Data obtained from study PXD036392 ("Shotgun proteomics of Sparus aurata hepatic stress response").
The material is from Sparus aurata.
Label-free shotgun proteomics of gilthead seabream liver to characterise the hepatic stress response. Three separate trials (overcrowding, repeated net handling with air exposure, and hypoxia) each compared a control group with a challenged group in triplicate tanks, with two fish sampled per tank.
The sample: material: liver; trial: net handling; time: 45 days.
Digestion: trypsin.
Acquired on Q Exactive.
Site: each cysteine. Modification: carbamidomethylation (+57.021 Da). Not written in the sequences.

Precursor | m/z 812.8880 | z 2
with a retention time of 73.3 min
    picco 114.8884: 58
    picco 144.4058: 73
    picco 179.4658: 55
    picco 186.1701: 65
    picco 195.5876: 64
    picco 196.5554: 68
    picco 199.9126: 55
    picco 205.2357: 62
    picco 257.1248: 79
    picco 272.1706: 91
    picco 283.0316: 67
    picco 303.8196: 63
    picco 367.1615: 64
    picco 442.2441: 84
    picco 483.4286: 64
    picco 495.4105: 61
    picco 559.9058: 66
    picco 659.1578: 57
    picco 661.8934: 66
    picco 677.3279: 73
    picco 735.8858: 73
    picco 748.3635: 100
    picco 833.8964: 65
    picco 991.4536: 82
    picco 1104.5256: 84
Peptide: YTGAQINEAACDLAK
Confidence: 90%
Mods: only the fixed ones | Precursor error: +3.2 ppm | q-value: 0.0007 | Neutral mass: 1623.761 Da | Order not fixed by the main ion series: Y1-Q5, E8-A9, A10-K15
Fragment assignments: 677.3279 is y6 | 748.3635 is b7 | 991.4536 is y9 | 1104.5256 is y10